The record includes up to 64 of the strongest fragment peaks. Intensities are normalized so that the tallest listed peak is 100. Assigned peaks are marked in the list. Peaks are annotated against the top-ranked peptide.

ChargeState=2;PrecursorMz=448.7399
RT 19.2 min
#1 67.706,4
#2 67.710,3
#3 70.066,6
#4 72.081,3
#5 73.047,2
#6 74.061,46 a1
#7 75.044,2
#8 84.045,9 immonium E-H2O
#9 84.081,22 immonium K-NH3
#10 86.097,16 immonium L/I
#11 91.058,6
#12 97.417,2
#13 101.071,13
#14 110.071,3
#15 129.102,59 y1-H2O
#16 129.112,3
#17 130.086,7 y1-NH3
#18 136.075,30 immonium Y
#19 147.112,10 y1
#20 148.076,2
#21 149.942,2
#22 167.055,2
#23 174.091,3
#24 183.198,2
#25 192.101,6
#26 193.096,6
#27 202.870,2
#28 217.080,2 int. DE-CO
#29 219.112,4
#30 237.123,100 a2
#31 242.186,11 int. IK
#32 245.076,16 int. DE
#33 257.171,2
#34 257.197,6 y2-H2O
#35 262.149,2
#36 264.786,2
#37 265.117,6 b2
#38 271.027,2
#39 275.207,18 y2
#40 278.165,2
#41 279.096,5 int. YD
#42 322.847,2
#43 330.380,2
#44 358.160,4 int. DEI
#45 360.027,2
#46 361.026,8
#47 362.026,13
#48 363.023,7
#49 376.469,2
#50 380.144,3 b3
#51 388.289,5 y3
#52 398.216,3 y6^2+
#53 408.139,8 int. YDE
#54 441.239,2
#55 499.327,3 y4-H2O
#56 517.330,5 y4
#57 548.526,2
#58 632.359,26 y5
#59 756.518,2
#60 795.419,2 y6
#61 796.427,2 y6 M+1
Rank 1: TYDEIKK, 0.99
Molecular formula: C40H65N9O14
Error: +0.2 ppm
Bond coverage: 6 of 6
Measured neutral mass: 895.465 Da
Specificity: one end was not made by the enzyme

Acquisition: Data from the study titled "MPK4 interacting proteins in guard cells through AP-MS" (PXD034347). The analysed material came from Arabidopsis thaliana. Conditions of this sample: treatment: bait: anti-FLAG immunoprecipitation; extract: anti-FLAG immunoprecipitate. Cleaved with trypsin. The peptide ions were fragmented by HCD; the mass spectrometer was Q Exactive.